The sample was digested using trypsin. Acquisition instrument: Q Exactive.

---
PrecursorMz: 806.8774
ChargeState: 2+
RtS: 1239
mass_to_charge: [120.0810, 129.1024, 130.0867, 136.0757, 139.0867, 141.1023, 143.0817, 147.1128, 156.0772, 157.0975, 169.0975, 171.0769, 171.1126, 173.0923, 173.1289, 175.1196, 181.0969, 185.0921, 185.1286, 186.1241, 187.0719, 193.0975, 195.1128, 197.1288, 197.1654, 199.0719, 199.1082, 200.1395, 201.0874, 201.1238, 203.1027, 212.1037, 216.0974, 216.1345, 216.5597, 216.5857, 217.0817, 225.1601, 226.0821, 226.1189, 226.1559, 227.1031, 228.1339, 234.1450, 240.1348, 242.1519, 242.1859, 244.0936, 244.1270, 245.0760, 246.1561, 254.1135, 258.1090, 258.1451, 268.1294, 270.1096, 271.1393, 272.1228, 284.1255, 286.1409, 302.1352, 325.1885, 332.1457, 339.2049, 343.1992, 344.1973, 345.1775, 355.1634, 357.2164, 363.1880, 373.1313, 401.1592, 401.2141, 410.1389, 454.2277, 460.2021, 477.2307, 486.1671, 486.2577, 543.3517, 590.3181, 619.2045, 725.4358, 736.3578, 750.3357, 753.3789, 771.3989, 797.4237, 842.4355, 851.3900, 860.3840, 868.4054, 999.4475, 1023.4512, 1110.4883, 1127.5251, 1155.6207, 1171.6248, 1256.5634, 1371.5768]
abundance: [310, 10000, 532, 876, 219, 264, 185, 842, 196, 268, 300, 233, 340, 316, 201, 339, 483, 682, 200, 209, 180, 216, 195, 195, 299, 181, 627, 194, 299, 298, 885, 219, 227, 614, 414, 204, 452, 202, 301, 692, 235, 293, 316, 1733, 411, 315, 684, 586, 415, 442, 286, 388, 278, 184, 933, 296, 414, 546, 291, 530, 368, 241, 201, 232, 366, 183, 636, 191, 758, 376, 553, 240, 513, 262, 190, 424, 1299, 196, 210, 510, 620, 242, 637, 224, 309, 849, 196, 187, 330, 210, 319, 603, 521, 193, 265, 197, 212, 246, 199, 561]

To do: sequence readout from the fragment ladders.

Precursor (2+) at m/z 806.8774: neutral mass 1611.740 Da.

y ions in order from the C-terminus, measured from water plus a proton (19.018):
y1 147.1128: +128.0950 = K
y2 234.1450: +87.0322 = S
y3 363.1880: +129.0430 = E
y4 477.2307: +114.0427 = N
y5 590.3181: +113.0874 = L/I
y6 753.3789: +163.0608 = Y
y7 868.4054: +115.0265 = D
y8 999.4475: +131.0421 = M
y10 1256.5634: +257.1159 = tentatively A + W, or E + Q, order unknown
y11 1371.5768: +115.0134 = D
MH+ exceeds the last y ion by 241.17, corresponding to tentatively K + L/I, order unknown

Reading from the N-terminal end, the b series starts at a proton (1.007):
b2 242.1859: +241.1786 = tentatively K + L/I, order unknown
b3 357.2164: +115.0305 = D
b4 486.2577: +129.0413 = E
b ion 860.3840: +374.1263 = an unresolved gap
b ion 1023.4512: +163.0672 = Y

From b 486.2577, y 999.4475 and the neutral mass: 128.05 = Q

These singly charged ions give only part of the sequence: <gap 241.1786>DEQMDYLNESK. L is written for L/I.

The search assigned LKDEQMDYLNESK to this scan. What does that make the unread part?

- LK: calculated 241.179, observed 241.1786
Whole peptide: calculated 1611.745 Da, measured 1611.740.

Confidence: near certain
Ion assignments: 129.10 -> y1-H2O+, 130.09 -> y1-NH3+, 136.08 -> imm(Y), 147.11 -> y1+, 216.13 -> y2-H2O+, 225.16 -> b2-NH3+, 234.15 -> y2+, 242.19 -> b2+, 339.20 -> b3-H2O+, 345.18 -> y3-H2O+, 357.22 -> b3+, 363.19 -> y3+, 410.14 -> int(MDY), 460.20 -> y4-NH3+, 477.23 -> y4+, 486.26 -> b4+, 590.32 -> y5+, 736.36 -> y6-NH3+, 750.34 -> y12++, 753.38 -> y6+, 851.39 -> y7-NH3+, 860.38 -> b7+, 868.41 -> y7+, 999.45 -> y8+, 1023.45 -> b8+, 1110.49 -> y9-NH3+, 1256.56 -> y10+, 1371.58 -> y11+